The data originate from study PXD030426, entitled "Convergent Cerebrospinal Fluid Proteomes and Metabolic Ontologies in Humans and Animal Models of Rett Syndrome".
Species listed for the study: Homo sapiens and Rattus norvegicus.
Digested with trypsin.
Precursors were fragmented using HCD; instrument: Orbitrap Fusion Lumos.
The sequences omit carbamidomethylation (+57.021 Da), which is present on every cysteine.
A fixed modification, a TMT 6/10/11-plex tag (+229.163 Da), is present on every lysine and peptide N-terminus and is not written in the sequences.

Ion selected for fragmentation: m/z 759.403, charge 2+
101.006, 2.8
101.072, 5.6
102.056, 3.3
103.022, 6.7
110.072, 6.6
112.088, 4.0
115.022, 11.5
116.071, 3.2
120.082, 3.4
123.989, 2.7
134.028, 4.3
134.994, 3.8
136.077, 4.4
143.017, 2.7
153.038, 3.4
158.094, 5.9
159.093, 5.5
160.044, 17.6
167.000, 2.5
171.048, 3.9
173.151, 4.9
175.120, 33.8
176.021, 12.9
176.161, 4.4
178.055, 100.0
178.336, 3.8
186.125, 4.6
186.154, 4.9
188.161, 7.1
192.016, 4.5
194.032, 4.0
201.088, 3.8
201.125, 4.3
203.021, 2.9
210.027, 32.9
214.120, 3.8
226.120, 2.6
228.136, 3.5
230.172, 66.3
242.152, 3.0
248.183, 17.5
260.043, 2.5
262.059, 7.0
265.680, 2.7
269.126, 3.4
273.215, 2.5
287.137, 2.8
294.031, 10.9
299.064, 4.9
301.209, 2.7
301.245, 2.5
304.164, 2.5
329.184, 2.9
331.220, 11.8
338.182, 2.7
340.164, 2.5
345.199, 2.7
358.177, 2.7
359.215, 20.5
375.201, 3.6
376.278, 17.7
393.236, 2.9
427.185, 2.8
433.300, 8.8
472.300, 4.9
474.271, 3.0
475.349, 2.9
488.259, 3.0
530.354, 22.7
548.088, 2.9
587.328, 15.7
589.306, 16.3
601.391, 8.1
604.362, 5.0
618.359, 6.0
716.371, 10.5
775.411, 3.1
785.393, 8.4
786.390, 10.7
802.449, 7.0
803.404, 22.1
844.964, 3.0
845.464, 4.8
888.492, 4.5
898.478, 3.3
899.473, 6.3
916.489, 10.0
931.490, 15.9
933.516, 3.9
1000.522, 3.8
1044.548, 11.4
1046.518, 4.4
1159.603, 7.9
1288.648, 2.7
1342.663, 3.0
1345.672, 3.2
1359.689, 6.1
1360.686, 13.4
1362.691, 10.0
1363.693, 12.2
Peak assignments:
175.120  y1
304.164  y2
375.201  y3
474.271  y4
802.449  y7
931.490  y8
1046.518  y9
1159.603  y10
359.215  b1
472.300  b2
587.328  b3
716.371  b4
803.404  b5
916.489  b6
1044.548  b7
158.094  y1-NH3
287.137  y2-NH3
358.177  y3-NH3
785.393  b5-H2O
898.478  b6-H2O
331.220  a1
775.411  a5
888.492  a6
329.184  int. SLQ
101.072  imm Q
102.056  imm E
112.088  imm R-NH3
230.172  tag ion
Peptide: ELDESLQVAER
Posterior probability: 0.99
Calculated monoisotopic mass: 1516.7936 Da; Source protein: Clusterin (CLU, P10909); Position in protein: 326-336; Observed mass: 1516.791 Da; Residues the ladder does not order: none